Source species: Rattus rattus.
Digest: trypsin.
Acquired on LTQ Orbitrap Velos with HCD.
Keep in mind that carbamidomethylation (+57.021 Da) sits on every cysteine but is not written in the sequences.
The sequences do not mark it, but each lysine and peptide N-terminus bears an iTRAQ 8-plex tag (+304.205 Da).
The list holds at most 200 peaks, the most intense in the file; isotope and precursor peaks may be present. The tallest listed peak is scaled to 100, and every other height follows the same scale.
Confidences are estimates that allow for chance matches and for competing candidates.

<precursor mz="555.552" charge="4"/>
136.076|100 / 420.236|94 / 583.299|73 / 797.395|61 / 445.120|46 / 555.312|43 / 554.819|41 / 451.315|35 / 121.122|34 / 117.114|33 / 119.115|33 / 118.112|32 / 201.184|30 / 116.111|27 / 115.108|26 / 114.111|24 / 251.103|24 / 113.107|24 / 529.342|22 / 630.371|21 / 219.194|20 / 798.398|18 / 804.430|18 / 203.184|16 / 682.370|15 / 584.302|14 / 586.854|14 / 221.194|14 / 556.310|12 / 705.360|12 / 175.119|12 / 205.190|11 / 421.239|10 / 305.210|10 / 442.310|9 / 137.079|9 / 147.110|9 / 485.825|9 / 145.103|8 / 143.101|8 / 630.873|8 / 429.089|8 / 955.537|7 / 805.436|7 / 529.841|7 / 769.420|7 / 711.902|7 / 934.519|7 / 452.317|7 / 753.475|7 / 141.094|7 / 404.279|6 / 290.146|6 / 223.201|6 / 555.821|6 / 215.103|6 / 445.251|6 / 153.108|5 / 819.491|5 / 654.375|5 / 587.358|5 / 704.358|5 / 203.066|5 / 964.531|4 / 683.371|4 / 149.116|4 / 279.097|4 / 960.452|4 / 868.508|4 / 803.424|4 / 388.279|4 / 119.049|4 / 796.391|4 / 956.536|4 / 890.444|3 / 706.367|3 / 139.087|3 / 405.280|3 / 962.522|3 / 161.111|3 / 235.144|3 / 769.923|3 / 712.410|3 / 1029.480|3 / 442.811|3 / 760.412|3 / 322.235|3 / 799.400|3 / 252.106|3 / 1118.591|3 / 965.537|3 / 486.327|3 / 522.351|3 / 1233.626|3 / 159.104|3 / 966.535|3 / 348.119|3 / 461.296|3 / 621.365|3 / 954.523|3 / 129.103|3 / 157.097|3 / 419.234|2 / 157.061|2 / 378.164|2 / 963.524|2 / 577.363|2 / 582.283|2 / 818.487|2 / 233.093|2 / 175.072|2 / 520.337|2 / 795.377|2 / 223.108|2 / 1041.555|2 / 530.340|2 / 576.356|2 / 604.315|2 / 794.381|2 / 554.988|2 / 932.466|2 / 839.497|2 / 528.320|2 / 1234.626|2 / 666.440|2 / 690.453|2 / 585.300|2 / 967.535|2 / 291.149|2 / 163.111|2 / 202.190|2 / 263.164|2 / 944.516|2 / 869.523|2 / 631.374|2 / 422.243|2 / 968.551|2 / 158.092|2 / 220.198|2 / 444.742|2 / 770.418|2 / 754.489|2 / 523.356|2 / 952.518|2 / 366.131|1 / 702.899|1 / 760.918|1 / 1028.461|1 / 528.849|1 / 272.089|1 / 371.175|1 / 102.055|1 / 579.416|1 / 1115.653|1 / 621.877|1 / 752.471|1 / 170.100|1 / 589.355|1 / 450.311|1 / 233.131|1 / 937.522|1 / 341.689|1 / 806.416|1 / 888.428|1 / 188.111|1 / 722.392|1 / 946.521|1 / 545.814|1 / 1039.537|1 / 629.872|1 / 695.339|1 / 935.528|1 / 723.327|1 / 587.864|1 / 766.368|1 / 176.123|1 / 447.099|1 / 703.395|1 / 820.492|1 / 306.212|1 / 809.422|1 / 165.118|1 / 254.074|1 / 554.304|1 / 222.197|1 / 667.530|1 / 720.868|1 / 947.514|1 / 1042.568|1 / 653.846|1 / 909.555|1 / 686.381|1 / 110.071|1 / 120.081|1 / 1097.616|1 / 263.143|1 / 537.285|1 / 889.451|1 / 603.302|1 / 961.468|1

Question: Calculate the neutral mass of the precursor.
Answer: 2218.179 Da, where the mass equals 4 times (m/z − 1.00728).

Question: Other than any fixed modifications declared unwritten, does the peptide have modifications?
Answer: No modification to report.

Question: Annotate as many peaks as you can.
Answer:
451.315: y1 +K
442.310: y2 2+ +K
485.825: y3 2+ +S
529.342: y4 2+ +S
586.854: y5 2+ +D
630.371: y6 2+ +S
711.902: y7 2+ +Y
769.420: y8 2+ +D
420.236: b1 +D
583.299: b2 +Y
682.370: b3 +V
797.395: b4 +D
960.452: b5 +Y
520.337: y4-H2O 2+
621.365: y6-H2O 2+
702.899: y7-H2O 2+
760.412: y8-H2O 2+
1029.480: b6-H2O
654.375: a3
932.466: a5
157.061: internal SS-H2O
175.072: internal SS
203.066: internal SD
215.103: internal VD
223.108: internal YS-CO
233.093: internal YS-H2O
251.103: internal YS
279.097: internal DY
348.119: internal DYS-H2O
366.131: internal DYS
378.164: internal YVD
722.392: internal DSSK
136.076: immonium Y
305.210: cleaved tag
113.107: reporter ion
114.111: reporter ion
115.108: reporter ion
116.111: reporter ion
117.114: reporter ion
118.112: reporter ion
119.115: reporter ion
121.122: reporter ion
137.079: immonium Y isotope
252.106: internal YS isotope
306.212: cleaved tag isotope
421.239: b1 isotope
422.243: b1 2nd isotope
442.811: y2 2+ isotope
452.317: y1 isotope
486.327: y3 2+ isotope
529.841: y4 2+ isotope
530.340: y4 2+ 2nd isotope
584.302: b2 isotope
585.300: b2 2nd isotope
587.358: y5 2+ isotope
587.864: y5 2+ 2nd isotope
621.877: y6-H2O 2+ isotope
630.873: y6 2+ isotope
631.374: y6 2+ 2nd isotope
683.371: b3 isotope
703.395: y7-H2O 2+ isotope
712.410: y7 2+ isotope
760.918: y8-H2O 2+ isotope
769.923: y8 2+ isotope
770.418: y8 2+ 2nd isotope
798.398: b4 isotope
799.400: b4 2nd isotope
961.468: b5 isotope

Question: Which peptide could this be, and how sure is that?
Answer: DYVDYSDSSKK - near certain, 99%

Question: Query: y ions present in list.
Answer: y1, y2, y3, y4, y5, y6, y7 and y8.

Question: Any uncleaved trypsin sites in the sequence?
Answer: 1 found, after K10.